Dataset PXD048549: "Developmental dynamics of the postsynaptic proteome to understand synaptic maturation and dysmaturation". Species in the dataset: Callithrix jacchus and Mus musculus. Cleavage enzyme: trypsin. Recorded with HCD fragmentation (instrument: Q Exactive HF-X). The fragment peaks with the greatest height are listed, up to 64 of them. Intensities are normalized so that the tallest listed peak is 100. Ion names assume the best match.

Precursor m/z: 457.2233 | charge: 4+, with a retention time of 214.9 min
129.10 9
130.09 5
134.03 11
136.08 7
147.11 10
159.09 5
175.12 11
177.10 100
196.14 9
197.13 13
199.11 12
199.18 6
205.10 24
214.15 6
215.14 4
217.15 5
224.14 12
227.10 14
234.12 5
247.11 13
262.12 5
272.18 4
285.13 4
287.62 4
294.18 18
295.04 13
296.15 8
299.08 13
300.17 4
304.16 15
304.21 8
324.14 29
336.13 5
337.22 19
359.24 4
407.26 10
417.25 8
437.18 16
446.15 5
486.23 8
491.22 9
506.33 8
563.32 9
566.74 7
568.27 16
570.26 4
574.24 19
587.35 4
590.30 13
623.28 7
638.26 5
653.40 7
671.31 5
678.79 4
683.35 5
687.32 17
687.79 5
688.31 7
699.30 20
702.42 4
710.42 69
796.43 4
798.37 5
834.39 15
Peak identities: y1 +R 175.12 | y2 +C(cm) 336.13 | y3 +T 437.18 | y4 +H 574.24 | y4++ 287.62 | y5 +L 687.32 | y6 +F 834.39 | y7++ +H 486.23 | y8++ +C(cm) 566.74 | y9++ +I 623.28 | y10++ +E 687.79 | y11+++ +P 491.22 | y10-H2O++ 678.79 | b2-H2O 224.14 | b3-H2O 337.22 | b5-H2O 563.32 | a2 214.15 | internal C(cm)HF 446.15 | internal PEIC(cm)H 638.26
Potential peptides:
1. QLLPEIC(cm)HFLHTC(cm)R, 99%
Chemical formula: C80H124N22O23S2 | Theoretical neutral mass: 1824.8651 Da | Mass error: -0.6 ppm | Intensity explained: 24% | Backbone bonds with an ion: 11 of 13 | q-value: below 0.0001 | Order not fixed by the main ion series: Q1-L3
Probable second peptide in the scan: GFGFVLFK (2+, m/z 457.76): y1 147.11 | b2 205.10 | b3 262.12 | y2 294.18 | y3 407.26 | y4 506.33 | y5 653.40 | y6 710.42